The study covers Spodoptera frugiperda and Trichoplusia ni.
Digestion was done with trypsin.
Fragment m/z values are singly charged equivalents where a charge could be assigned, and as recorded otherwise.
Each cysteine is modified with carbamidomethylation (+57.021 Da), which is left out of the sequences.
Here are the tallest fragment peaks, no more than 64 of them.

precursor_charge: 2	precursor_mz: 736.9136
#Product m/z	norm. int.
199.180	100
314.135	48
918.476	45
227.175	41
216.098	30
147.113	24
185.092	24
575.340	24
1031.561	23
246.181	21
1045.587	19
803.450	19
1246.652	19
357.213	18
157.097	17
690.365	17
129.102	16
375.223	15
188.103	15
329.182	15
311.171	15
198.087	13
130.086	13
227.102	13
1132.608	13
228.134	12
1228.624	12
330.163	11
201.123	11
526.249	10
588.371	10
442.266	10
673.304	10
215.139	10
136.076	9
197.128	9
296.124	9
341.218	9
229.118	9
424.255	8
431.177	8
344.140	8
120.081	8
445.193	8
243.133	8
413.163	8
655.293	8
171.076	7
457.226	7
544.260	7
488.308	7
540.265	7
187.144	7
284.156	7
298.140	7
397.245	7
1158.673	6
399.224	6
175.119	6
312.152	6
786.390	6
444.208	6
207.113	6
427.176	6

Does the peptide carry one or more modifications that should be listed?
Nope.

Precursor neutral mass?
(m/z − 1.00728) × 2 = 1471.813 Da.

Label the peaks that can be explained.
199.180 = a2, 918.476 = y8, 227.175 = b2, 216.098 = internal-NT, 147.113 = y1, 575.340 = y5, 1031.561 = y9, 246.181 = y2, 803.450 = y7, 1246.652 = y11, 357.213 = y3-H2O, 690.365 = y6, 129.102 = y1-H2O, 375.223 = y3, 188.103 = internal-NT-CO, 329.182 = internal-LNT, 311.171 = internal-LNT-H2O, 198.087 = internal-NT-H2O, 130.086 = y1-NH3, 1132.608 = y10, 228.134 = internal-LN, 330.163 = internal-TLD, 201.123 = internal-SI, 442.266 = b4, 215.139 = internal-TL, 197.128 = internal-TL-H2O, 341.218 = b3, 229.118 = internal-LD, 424.255 = b4-H2O, 431.177 = internal-DLDS, 445.193 = internal-DSIE, 243.133 = internal-IE, 457.226 = internal-LDLD, 488.308 = y4, 187.144 = internal-TL-CO, 444.208 = internal-NTLD

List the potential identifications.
{"LLNTLDLDSIEVK": "very high"}

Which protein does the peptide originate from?
leucine--tRNA ligase (SFRICE_013336, A0A2H1W166, Spodoptera frugiperda), residues 1031 to 1043 (other genes whose proteins hold it: 1).